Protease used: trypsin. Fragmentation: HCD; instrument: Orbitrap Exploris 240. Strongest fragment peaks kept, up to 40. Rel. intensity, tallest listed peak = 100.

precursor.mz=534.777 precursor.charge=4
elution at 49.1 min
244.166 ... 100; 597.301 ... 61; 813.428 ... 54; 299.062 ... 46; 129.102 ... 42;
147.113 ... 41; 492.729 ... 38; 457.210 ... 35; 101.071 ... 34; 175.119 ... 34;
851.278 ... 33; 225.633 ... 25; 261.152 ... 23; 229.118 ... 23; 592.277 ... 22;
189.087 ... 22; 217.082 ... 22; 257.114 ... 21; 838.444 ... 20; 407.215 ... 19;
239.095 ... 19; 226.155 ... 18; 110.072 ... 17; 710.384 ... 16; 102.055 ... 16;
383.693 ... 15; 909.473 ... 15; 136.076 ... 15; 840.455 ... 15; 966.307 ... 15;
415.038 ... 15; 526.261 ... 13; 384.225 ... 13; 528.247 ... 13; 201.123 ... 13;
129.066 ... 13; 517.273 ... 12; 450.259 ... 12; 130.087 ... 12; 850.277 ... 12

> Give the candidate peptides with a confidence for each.
RGVHAMGGM(ox)AAQIPIRDDPK
Est. probability: 85%
Other contenders: RGVHAM(ox)GGMAAQIPIRDDPK [10%]

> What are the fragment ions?
147.113 y1
244.166 y2
840.455 y7
450.259 b4
225.633 b4++
261.152 b5++
383.693 b8++
457.210 b9++
492.729 b10++
528.247 b11++
592.277 b12++
129.102 y1-H2O
130.087 y1-NH3
226.155 y2-H2O
384.225 AAQI internal
597.301 PIRDD internal
101.071 Q immonium
110.072 H immonium

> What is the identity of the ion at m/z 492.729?
m/z 492.729 is identified as b10++, representing the first 10 residues (RGVHAMGGMA), charge 2+.